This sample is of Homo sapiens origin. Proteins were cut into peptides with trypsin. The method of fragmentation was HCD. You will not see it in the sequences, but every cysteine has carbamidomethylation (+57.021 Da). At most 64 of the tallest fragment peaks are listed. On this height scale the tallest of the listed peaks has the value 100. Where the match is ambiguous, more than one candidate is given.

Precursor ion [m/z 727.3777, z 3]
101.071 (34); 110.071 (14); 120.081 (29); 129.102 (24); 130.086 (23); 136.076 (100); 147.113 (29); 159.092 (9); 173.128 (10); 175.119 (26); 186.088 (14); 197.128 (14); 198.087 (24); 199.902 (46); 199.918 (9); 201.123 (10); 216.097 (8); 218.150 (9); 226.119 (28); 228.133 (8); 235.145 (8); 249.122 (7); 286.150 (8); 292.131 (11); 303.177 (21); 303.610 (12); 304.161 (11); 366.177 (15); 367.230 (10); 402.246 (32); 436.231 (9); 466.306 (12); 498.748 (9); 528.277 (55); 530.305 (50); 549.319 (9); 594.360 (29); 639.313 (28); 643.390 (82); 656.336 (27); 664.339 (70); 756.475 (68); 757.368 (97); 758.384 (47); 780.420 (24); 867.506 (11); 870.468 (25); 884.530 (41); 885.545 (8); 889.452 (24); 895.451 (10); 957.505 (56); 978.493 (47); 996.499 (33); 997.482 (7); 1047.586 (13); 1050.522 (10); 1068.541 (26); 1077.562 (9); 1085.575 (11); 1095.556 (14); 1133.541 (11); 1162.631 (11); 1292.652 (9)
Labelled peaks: 175.119 y1; 303.177 y2; 402.246 y3; 530.305 y4; 643.390 y5; 756.475 y6; 884.530 y7; 1047.586 y8; 1162.631 y9; 186.088 b2; 436.231 b4; 549.319 b5; 664.339 b6; 889.452 b8; 286.150 y2-NH3; 867.506 y7-NH3; 366.177 int(HLD); 101.071 immonium Q; 110.071 immonium H; 136.076 immonium Y
Proposed peptides: {"GQIHLDPQQ(deam)DYQLLQVQR": "weak, 60%", "GQIHLDPQQDYQLLQVQR via the M+1 peak": "weak, 40%"}
The 1 Da shift has two readings: isotope or deamidation.
Taxon: Homo sapiens